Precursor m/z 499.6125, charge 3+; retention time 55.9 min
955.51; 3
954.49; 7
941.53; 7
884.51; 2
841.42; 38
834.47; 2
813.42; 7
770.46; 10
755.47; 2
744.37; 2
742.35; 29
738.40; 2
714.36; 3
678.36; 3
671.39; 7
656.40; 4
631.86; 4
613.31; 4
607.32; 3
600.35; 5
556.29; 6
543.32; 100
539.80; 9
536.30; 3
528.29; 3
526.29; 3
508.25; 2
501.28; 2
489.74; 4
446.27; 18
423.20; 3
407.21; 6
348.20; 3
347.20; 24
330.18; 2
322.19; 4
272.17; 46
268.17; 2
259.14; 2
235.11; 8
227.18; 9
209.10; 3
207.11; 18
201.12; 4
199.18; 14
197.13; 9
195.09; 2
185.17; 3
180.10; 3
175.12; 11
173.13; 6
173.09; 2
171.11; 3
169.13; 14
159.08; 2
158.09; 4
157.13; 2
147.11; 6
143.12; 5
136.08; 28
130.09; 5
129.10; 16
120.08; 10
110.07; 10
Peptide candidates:
* AYIAHGEVLPVATR: high, 99%
Chemical formula: C68H109N19O19
Theoretical neutral mass: 1495.8147 Da
Error: +0.6 ppm
Cleavages seen: 10 of 13
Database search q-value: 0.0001
Order not fixed by the main ion series: A1-Y2, I3-A4, A12-T13
Matched peaks: [(110.07, "imm H"), (136.08, "imm Y"), (143.12, "int(VA-CO)"), (158.09, "y1-NH3"), (169.13, "int(PV-CO)"), (171.11, "int(VA)"), (173.09, "int(AT)"), (175.12, "y1"), (195.09, "int(HG)"), (197.13, "int(PV)"), (207.11, "a2"), (209.10, "int(AH)"), (235.11, "b2"), (259.14, "y2-NH3"), (268.17, "int(PVA)"), (272.17, "y5(2+)"), (322.19, "int(IAH)"), (330.18, "b3-H2O"), (347.20, "y3"), (423.20, "int(HGEV)"), (446.27, "y4"), (526.29, "y5-NH3"), (528.29, "a5"), (539.80, "y10(2+)"), (543.32, "y5"), (556.29, "b5"), (613.31, "b6"), (631.86, "y12(2+)"), (656.40, "y6"), (742.35, "b7"), (755.47, "y7"), (813.42, "a8"), (841.42, "b8"), (884.51, "y8"), (941.53, "y9"), (954.49, "b9")]

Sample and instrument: The proteins had been digested by trypsin.